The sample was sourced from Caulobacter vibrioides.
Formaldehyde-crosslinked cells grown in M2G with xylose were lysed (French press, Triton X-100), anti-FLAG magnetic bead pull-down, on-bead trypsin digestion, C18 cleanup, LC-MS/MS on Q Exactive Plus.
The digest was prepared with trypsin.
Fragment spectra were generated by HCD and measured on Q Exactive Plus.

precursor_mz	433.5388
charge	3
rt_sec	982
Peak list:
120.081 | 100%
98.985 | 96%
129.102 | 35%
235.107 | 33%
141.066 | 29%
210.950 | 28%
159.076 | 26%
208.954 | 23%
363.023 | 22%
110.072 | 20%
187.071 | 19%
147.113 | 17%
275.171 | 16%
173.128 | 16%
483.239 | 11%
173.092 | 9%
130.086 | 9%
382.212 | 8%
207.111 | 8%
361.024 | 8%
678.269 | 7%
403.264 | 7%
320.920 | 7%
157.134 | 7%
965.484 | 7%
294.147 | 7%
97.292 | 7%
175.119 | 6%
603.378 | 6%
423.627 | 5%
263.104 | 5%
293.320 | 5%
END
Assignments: y1 147.113; y3 275.171; y4 403.264; y6 603.378; y7++ 382.212; y9 965.484; y9++ 483.239; b2 187.071; y1-H2O 129.102; y1-NH3 130.086; a2 159.076; imm F 120.081
Possible peptides: {"ADFSDC[Carbamidomethyl]SLKGAK": "99%"}
PTMs: carbamidomethylation on C6; Mass error: -2.1 ppm; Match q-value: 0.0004; Species: Caulobacter vibrioides; Measured neutral mass: 1297.595 Da